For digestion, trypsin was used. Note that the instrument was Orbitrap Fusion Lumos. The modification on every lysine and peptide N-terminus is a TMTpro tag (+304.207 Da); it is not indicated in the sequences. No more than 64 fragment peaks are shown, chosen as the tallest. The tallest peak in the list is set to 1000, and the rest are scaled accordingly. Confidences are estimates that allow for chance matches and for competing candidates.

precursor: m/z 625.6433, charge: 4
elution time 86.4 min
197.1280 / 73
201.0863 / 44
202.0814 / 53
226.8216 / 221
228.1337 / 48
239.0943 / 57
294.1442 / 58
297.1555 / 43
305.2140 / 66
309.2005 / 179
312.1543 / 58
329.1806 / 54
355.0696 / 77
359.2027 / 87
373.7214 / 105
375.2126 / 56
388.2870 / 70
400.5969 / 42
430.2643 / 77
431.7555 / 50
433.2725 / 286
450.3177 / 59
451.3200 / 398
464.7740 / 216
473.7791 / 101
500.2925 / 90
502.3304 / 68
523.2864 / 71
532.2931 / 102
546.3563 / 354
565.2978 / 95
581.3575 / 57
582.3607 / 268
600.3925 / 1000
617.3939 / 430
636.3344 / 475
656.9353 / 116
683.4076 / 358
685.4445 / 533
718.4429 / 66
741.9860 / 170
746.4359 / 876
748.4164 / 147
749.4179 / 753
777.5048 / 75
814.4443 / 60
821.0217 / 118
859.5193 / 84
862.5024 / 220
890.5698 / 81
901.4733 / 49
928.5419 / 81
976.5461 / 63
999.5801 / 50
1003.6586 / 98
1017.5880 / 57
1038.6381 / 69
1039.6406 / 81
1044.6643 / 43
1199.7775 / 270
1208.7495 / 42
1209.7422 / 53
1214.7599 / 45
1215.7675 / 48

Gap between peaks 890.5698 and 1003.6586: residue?
The step is 113.0888; leucine or isoleucine (L/I) has residue mass 113.0841 and matches it.

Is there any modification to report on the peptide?
No, there is none to report.

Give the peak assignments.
[(359.2027, "y3 +PSR"), (890.5698, "y5 +VK"), (1003.6586, "y6 +I"), (502.3304, "y6++"), (1199.7775, "y8 +PV"), (600.3925, "y8++"), (400.5969, "y8+++"), (656.9353, "y9++ +L"), (685.4445, "y10++ +G"), (741.9860, "y11++ +L"), (777.5048, "y12++ +A"), (821.0217, "y13++ +S"), (433.2725, "b1 +Q"), (546.3563, "b2 +L"), (617.3939, "b3 +A"), (746.4359, "b4 +E"), (859.5193, "b5 +I"), (1017.5880, "b7 +SA"), (928.5419, "b6-H2O"), (999.5801, "b7-H2O"), (718.4429, "a4"), (197.1280, "internal PV"), (201.0863, "internal AE"), (329.1806, "internal SALG"), (305.2140, "tag ion")]

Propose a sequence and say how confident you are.
QLAEISALGLPVIVKPSR
Posterior probability: 99%
Competing matches: n/a
Likely interfering peptide: MEAIINSMTMK (3+), giving y1 451.3200, b2 565.2978, y2 582.3607, b3 636.3344, y3 683.4076, b4 749.4179, y4 814.4443, b5 862.5024, y5 901.4733, b6 976.5461